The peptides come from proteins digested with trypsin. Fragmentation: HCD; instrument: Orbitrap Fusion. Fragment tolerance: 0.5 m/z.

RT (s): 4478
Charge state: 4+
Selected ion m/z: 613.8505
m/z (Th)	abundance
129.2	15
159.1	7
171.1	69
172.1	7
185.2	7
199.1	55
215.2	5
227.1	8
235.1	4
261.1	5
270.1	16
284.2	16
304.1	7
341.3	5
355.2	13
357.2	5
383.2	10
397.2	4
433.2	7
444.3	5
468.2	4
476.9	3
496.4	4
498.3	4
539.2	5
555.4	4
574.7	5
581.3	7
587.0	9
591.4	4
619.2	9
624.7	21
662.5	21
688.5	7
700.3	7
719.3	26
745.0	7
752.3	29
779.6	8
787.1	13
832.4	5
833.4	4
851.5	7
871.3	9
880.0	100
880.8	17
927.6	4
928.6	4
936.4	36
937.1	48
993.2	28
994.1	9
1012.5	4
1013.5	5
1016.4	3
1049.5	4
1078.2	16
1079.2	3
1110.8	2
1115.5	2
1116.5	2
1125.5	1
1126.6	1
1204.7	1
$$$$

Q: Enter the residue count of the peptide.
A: Length: 22 residues.

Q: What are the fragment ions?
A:
304.1,y(2) +ER
433.2,y(3) +E
619.2,y(5) +AD
1204.7,y(10)
787.1,y(13)++ +VIR
851.5,y(14)++ +E
880.0,y(15)++ +G
587.0,y(15)+++
936.4,y(16)++ +L
993.2,y(17)++ +L
662.5,y(17)+++
1049.5,y(18)++ +L
1078.2,y(19)++ +G
719.3,y(19)+++
752.3,y(20)+++ +V
199.1,b(2) +VV
355.2,b(4) +VG
468.2,b(5) +L
581.3,b(6) +L
171.1,a(2)
270.1,a(3)
624.7,y(16)+++ or b(12)++
871.3,y(15)-H2O++ or y(15)-NH3++

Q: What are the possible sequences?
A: {"VVVGLLLGEVIRTNELKADEER": 0.99}

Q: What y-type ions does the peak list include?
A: y2, y3, y5, y10, y13, y14, y15, y16, y17, y18, y19 and y20.

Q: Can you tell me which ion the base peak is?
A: The peak at m/z 880.0 is the ion y(15)++, which here means the last 15 residues (GEVIRTNELKADEER), charge 2+.

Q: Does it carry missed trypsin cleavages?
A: 2; cleavage was missed after R12 and K17.

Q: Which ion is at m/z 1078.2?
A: What appears at m/z 1078.2 is y(19)++, namely the last 19 residues (GLLLGEVIRTNELKADEER), charge 2+.